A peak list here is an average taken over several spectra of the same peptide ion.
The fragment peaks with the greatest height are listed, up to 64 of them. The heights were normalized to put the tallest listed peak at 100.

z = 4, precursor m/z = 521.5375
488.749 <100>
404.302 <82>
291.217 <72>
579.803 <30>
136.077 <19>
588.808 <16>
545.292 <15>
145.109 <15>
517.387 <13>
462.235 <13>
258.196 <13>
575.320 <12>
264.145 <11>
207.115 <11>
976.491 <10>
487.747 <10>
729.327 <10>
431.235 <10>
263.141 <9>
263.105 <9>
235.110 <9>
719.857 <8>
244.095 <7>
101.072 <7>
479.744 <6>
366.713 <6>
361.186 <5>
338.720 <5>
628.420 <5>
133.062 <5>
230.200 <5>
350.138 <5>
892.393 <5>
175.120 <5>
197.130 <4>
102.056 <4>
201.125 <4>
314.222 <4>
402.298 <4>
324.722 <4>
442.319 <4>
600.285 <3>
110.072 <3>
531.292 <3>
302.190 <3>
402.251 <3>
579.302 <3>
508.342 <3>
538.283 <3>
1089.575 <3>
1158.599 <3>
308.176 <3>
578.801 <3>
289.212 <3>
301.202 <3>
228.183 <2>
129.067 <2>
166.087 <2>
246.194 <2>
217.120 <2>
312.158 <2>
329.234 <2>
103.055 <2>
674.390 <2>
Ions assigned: 291.217 y1, 404.302 y2, 517.387 y3, 302.190 b3²⁺, 366.713 b4²⁺, 431.235 b5²⁺, 976.491 b6, 488.749 b6²⁺, 1089.575 b7, 545.292 b7²⁺, 588.808 b8²⁺, 719.857 b10²⁺, 628.420 y4-NH3, 479.744 b6-H2O²⁺, 1158.599 b8-H2O, 579.803 b8-H2O²⁺, 201.125 IS internal, 207.115 SF-CO internal, 235.110 SF internal, 244.095 DQ internal, 263.105 FD internal, 350.138 SFD internal, 101.072 imm Q, 102.056 imm E, 145.109 cleaved tag
Suggested sequence: [iTRAQ4plex]-K[iTRAQ4plex]GEEEDISFDQILK[iTRAQ4plex] (prob. 0.99)
Formula: C84[13C]9H151N20[15N]3O30
Matched intensity: 70%

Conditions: Taxon: Plasmodium falciparum. Fragmentation was carried out by HCD.